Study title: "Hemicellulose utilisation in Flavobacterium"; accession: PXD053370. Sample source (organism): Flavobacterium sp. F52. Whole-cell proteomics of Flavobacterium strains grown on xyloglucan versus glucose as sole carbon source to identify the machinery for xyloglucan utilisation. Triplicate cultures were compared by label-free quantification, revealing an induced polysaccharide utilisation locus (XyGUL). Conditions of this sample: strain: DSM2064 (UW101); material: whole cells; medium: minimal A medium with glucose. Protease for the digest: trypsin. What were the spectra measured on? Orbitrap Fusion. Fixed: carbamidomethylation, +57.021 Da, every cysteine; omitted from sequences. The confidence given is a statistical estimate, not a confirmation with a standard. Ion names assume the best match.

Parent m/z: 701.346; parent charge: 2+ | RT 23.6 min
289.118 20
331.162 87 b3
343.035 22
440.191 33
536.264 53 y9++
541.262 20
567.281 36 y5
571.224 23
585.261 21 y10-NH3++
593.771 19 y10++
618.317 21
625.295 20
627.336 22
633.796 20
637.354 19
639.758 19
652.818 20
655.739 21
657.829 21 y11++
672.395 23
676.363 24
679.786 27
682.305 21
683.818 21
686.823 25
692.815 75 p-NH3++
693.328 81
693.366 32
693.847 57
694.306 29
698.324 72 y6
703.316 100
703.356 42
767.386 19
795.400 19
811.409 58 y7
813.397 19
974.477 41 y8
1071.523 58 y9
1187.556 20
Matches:
1. SKDPYLMASAYR	99%
Modified residues: none; Monoisotopic mass: 1400.6758 Da; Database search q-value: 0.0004; Neutral mass: 1400.677 Da; Order taken from the database: A8-R12